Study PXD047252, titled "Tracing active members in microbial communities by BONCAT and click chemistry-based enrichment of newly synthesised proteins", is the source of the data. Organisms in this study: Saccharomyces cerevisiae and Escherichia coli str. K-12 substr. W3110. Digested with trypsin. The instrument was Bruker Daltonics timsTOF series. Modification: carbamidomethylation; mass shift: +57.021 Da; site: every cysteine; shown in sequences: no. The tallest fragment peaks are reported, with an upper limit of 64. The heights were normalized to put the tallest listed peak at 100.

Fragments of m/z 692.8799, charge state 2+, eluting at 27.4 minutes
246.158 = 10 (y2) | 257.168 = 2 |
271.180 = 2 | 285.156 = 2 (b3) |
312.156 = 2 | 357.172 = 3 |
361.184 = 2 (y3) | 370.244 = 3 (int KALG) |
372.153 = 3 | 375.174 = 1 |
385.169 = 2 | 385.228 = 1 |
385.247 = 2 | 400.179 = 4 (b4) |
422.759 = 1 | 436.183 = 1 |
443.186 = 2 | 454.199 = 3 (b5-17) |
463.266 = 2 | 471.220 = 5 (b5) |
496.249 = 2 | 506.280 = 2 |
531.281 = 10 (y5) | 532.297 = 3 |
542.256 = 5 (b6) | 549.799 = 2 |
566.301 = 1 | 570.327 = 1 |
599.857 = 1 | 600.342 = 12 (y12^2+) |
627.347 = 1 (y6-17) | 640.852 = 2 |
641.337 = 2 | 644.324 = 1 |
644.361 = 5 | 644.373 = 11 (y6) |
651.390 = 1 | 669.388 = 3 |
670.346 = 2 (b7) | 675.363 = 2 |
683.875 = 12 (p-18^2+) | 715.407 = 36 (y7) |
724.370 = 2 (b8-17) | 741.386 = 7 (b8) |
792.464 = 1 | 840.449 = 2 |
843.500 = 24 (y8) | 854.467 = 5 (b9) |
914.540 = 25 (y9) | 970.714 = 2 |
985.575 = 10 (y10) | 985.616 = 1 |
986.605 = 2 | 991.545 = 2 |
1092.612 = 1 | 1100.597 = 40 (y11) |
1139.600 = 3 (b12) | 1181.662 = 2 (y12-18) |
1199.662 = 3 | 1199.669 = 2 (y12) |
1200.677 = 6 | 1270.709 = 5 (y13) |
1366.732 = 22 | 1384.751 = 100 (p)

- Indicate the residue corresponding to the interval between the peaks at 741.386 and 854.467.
  gap=113.081; residue=leucine or isoleucine (L/I); residue mass=113.084

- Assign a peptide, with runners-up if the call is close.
  NAVDAAKALGIDAR [99%]

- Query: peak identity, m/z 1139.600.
  You are looking at b12 at m/z 1139.600, which corresponds to the first 12 residues (NAVDAAKALGID), charge 1+.